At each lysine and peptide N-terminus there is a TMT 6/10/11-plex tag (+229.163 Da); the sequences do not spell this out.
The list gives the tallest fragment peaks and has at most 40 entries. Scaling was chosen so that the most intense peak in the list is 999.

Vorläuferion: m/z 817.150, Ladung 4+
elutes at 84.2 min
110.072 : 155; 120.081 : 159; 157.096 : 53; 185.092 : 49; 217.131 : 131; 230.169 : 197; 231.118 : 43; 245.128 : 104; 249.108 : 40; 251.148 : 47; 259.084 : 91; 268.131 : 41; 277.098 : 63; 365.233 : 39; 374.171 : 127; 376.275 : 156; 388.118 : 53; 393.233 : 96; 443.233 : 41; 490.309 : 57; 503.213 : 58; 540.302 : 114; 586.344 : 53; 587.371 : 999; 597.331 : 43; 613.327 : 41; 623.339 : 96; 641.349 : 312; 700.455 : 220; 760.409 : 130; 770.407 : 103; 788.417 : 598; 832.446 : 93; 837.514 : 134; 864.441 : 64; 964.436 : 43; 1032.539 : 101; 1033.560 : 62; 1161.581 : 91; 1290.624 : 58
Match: YFTFPFEEM(+15.99)TPSTEESM(+15.99)IHLPNK (0.99)
Modifications: oxidation on M9 and oxidation on M17
Elemental formula: C143[13C]8H223N29[15N]2O45S2
Explained intensity: 84%
Bond coverage: 12 of 22
Species: Equus caballus
Observed mass: 3264.571 Da
Ion assignments:
immonium H 110.072
immonium F 120.081
int(PS-CO) 157.096
int(PS) 185.092
int(FP-CO) 217.131
cleaved tag 230.169
int(FP) 245.128
int(IH) 251.148
int(PFE) 374.171
y1 376.275
b1 393.233
int(PFEE) 503.213
b2 540.302
y3 587.371
b3-H2O 623.339
b3 641.349
y4 700.455
b4-H2O 770.407
b4 788.417
y13-CH4SO^2 832.446
y5 837.514
y13^2 864.441
b6 1032.539
b7 1161.581
b8 1290.624

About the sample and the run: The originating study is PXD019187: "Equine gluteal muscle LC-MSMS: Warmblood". The sample was prepared from Equus caballus. Sample conditions: strain: Warmblood; material: gluteus medius muscle; mixed groups: myofibrillar myopathy and control horses in one TMT10 set; extract: RIPA buffer protein extract, tryptic peptides. Enzyme used for proteolysis: trypsin. What were the spectra measured on? Q Exactive HF.